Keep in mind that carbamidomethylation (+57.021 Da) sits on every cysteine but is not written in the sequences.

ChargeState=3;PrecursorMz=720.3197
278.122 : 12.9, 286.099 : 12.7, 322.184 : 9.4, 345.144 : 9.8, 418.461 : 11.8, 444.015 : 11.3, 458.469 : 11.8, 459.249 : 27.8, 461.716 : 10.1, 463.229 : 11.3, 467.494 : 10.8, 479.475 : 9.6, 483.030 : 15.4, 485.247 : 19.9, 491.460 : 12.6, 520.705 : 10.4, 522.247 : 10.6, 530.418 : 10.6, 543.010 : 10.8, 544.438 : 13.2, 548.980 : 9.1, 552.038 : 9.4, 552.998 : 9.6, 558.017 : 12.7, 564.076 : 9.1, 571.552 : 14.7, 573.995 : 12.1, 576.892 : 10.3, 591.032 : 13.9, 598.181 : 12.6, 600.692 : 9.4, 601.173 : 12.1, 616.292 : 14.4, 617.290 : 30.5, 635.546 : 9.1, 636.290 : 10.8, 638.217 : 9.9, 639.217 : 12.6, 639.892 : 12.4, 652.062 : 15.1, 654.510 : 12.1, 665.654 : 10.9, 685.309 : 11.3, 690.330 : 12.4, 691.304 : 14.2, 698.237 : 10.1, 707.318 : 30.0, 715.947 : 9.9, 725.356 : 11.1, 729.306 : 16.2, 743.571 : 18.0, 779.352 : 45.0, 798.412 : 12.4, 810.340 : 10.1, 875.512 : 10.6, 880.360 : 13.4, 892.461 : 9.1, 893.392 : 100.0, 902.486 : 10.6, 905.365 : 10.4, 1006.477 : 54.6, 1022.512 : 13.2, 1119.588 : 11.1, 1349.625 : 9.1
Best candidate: DLDSDTVM(+15.99)M(+15.99)LINYMYFR
Reliability: 99%
Calculated monoisotopic mass: 2157.9421 Da
Intensity explained: 29%
Cleavages seen: 7 of 16
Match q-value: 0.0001
Measured neutral mass: 2157.937 Da
Order not shown by the fragments: D1-V7, M8-L10, F16-R17
Fragment ions: 322.184 y2, 485.247 y3, 616.292 y4, 707.318 y10++, 779.352 y5, 893.392 y6, 1006.477 y7, 1349.625 y10-CH4SO

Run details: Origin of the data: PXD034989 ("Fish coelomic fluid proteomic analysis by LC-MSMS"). Peptides were generated by digestion with trypsin. MS/MS acquired on timsTOF Pro.